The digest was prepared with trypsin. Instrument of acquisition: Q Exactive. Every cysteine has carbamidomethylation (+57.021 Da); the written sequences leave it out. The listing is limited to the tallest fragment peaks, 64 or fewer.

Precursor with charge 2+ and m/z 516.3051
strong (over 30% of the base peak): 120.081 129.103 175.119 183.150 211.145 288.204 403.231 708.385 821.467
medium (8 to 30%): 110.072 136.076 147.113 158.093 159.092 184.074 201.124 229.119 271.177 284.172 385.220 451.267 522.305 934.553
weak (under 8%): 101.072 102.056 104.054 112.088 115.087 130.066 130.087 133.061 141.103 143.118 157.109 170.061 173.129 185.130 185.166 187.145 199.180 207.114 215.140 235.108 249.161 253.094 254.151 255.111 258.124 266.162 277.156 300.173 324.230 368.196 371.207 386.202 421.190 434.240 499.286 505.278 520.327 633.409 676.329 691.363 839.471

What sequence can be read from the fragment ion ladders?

At charge 2+, a precursor m/z of 516.3051 gives a neutral mass of 1030.596 Da.

Series: y; read from: C-terminus; start: water plus a proton (19.018):
y1 175.119: +156.101 = R
y2 288.204: +113.085 = L/I
y3 451.267: +163.063 = Y
y4 522.305: +71.038 = A
y5 708.385: +186.080 = W
y6 821.467: +113.082 = L/I
y7 934.553: +113.086 = L/I
Gap between the last y ion and the whole peptide (MH+): 97.05 = P

Beginning at a proton (1.007), read the b ions from the N-terminus:
b2 211.145: +210.138 = a gap that could be L/I + P
b3 324.230: +113.085 = L/I

The spectrum is assigned to PLLWAYLR, calculated mass 1030.596 Da. The masses do not tell L from I, so that choice is not read from the ladders.

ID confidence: 99%
Fragment matches:
112.088  imm(R-NH3)
136.076  imm(Y)
157.109  y1-H2O
158.093  y1-NH3
159.092  imm(W)
175.119  y1
183.150  a2
207.114  internal AY-CO
211.145  b2
235.108  internal AY
249.161  internal YL-CO
258.124  internal WA
271.177  y2-NH3
277.156  internal YL
288.204  y2
300.173  internal LW
324.230  b3
371.207  internal LWA
421.190  internal WAY
434.240  y3-NH3
451.267  y3
505.278  y4-NH3
522.305  y4
691.363  y5-NH3
708.385  y5
821.467  y6
934.553  y7